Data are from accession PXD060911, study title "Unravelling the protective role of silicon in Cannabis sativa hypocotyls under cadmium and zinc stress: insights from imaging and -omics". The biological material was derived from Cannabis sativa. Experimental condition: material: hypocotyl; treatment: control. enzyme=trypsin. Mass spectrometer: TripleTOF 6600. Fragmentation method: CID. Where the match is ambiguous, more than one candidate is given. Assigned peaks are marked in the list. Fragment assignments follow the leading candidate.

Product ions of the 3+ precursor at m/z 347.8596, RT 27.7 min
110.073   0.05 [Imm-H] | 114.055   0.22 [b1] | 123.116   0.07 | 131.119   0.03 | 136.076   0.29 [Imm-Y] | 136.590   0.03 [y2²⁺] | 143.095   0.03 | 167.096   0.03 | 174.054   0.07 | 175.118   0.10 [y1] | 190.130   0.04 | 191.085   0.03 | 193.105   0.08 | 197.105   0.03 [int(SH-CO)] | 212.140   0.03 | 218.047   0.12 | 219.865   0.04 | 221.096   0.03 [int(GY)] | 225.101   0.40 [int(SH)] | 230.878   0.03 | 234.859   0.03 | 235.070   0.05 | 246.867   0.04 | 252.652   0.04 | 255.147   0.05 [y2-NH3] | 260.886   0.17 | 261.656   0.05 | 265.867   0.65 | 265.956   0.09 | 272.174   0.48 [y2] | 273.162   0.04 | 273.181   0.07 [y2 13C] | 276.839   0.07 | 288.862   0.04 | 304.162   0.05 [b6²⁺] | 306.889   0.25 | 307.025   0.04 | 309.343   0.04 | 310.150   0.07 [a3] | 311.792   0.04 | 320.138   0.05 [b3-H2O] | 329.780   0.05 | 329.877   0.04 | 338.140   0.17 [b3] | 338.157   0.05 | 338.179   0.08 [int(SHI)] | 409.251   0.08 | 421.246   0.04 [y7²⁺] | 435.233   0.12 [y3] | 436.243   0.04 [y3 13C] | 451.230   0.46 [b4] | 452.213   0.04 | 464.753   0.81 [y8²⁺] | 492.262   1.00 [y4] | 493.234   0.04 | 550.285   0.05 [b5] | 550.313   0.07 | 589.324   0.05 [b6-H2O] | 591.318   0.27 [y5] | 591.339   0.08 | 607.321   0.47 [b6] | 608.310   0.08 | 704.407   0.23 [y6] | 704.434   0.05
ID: (ac)-ASHIVGYPR (90%)
Elemental formula: C47H72N14O13
Theoretical neutral mass: 1040.5403 Da
Error: +15.9 ppm
Matched intensity: 67%
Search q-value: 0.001
Measured neutral mass: 1040.557 Da
Order not shown by the fragments: none